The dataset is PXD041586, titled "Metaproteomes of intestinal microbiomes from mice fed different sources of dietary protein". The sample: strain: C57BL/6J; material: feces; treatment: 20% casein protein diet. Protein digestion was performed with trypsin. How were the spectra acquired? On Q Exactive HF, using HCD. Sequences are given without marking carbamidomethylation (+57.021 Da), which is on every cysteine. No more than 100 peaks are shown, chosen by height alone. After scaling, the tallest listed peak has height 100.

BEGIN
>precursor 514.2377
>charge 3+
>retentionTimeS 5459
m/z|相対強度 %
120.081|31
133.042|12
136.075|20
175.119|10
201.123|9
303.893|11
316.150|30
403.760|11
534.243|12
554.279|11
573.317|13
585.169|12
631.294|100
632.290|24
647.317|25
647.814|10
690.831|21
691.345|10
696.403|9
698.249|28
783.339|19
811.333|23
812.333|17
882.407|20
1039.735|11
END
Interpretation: CSWEILVPNMNR, carrying a sodium ion in place of a proton (+21.982 Da) at an undetermined site [90%]
Observed mass: 1539.691 Da
Labelled peaks:
a1 133.042
y1 175.119
y5++ 316.150
y4 534.243
y9++ 554.279
b4 585.169
y5 631.294
y10++ 647.317
y10++ iso1 647.814
y11++ 690.831
b5 698.249
a6 783.339
b6 811.333
b6 iso1 812.333